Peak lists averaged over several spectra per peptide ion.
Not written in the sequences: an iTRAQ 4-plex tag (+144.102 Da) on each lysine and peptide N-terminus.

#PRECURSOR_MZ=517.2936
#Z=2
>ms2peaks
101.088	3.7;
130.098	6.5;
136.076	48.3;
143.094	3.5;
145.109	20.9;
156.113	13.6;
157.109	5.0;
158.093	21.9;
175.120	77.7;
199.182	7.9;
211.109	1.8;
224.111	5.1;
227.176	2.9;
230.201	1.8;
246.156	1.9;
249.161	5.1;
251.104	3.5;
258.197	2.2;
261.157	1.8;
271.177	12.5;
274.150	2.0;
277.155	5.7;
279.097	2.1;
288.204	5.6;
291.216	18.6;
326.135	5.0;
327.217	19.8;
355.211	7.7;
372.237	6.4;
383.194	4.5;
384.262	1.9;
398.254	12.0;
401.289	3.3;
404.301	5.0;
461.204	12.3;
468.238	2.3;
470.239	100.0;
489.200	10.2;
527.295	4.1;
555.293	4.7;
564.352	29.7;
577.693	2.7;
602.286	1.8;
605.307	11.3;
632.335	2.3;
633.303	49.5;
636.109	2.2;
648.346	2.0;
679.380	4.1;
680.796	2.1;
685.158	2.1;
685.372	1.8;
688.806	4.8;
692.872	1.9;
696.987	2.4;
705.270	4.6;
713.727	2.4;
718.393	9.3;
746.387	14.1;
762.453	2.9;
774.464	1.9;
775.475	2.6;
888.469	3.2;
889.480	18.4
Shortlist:
#1 E(pyro)VDYLIR | tentative, 50%
#2 E(pyro)VDYLLR | tentative, 50%
Interpreted peaks (top candidate): 175.120 [y1 +R], 288.204 [y2 +I], 401.289 [y3 +L], 564.352 [y4 +Y], 679.380 [y5 +D], 355.211 [b2 +E(pyro)V], 470.239 [b3 +D], 633.303 [b4 +Y], 746.387 [b5 +L], 157.109 [y1-18], 158.093 [y1-17], 271.177 [y2-17], 384.262 [y3-17], 327.217 [a2], 605.307 [a4], 718.393 [a5], 199.182 [int(LI-28)], 227.176 [int(LI)], 249.161 [int(YL-28)], 251.104 [int(DY-28)], 277.155 [int(YL)], 279.097 [int(DY)], 136.076 [imm Y], 145.109 [tag ion]

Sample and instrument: The material is from Arabidopsis thaliana. Ions fragmented via HCD.